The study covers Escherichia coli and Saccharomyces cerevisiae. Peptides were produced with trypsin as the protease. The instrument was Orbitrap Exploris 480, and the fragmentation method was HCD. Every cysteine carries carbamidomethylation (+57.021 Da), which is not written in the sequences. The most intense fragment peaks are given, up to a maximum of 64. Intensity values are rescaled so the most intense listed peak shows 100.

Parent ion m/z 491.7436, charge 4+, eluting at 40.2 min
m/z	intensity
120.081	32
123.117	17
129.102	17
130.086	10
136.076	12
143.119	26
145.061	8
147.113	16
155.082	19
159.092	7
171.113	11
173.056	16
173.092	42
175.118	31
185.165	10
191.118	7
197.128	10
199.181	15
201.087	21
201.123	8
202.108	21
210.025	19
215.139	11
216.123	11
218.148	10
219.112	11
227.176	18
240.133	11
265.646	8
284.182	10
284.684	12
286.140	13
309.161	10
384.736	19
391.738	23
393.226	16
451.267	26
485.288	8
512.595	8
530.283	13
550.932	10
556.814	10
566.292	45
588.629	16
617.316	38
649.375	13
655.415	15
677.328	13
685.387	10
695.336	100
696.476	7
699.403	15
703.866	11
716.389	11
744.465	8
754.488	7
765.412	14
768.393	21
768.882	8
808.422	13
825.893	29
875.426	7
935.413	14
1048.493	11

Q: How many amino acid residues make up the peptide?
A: 16 residues in total.

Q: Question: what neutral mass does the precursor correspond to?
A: 1962.945 Da, found by subtracting 1.00728 from the m/z and multiplying the difference by 4.

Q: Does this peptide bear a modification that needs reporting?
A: Negative.

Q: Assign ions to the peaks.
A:
F immonium	120.081
Y immonium	136.076
a2	173.092
y1	175.118
int FA-CO	191.118
b2	201.087
int FA	219.112
y4(2+)	265.646
y5(2+)	309.161
y3	393.226
y12(3+)	512.595
y4	530.283
y13(3+)	550.932
y14(3+)	588.629
y5	617.316
y11-NH3(2+)	695.336
y11(2+)	703.866
y6	716.389
y12(2+)	768.393
y13(2+)	825.893

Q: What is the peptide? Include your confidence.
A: AELDEYREELVSHFAR (99%)
Further peaks fit a co-eluting peptide: DGLEDYIR, 2+, precursor 490.74. Ions: b2 173.056, b3 286.140, y3 451.267, y4 566.292, y6 808.422